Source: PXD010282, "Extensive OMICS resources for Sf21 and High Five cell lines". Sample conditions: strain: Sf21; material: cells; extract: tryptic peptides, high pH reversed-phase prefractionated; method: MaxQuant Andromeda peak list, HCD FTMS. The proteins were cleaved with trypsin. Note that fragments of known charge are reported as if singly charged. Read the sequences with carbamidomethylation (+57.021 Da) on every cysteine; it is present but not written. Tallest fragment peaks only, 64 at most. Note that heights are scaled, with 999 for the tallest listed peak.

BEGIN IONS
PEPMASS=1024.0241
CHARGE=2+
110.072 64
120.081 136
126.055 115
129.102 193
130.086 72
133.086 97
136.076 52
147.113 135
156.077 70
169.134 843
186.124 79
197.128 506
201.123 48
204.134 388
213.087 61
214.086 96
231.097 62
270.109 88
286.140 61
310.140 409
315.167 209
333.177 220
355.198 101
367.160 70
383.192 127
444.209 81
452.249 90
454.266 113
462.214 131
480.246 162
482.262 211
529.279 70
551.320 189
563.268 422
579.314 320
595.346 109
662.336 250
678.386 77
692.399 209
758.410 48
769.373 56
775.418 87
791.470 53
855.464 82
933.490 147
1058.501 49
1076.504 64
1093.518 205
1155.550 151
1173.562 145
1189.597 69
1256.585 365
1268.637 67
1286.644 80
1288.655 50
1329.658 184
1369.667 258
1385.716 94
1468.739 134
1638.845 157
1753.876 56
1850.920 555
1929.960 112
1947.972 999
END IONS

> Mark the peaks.
129.102 y(1)-H2O, 130.086 y(1)-NH3, 136.076 imm(Y), 147.113 y(1), 169.134 a(2), 186.124 y(2)-H2O, 197.128 b(2), 201.123 int(VT), 204.134 y(2), 213.087 int(PN[+0.9840]), 231.097 int(TE), 270.109 int(PN[+0.9840]G), 286.140 int(N[+0.9840]GL), 310.140 int(PPN[+0.9840]), 315.167 y(3)-H2O, 333.177 y(3), 367.160 int(PPN[+0.9840]G), 383.192 int(PN[+0.9840]GL), 444.209 y(4)-H2O, 480.246 int(PPN[+0.9840]GL), 482.262 int(PN[+0.9840]GLV), 551.320 a(6), 563.268 y(5), 579.314 b(6), 595.346 int(PN[+0.9840]GLVI), 662.336 y(6), 678.386 b(7), 775.418 y(7), 791.470 b(8), 933.490 y(9), 1076.504 y(10)-NH3, 1093.518 y(10), 1256.585 y(11), 1369.667 y(12), 1385.716 b(13), 1468.739 y(13), 1638.845 y(15), 1753.876 y(16), 1850.920 y(17), 1929.960 y(18)-H2O, 1947.972 y(18)

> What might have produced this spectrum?
VPPN[+0.9840]GLVIYCGTIVTEEGK
Assignment confidence: 99%

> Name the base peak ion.
The peak at m/z 1947.972 belongs to y(18), i.e. the last 18 residues (PPNGLVIYCGTIVTEEGK), charge 1+.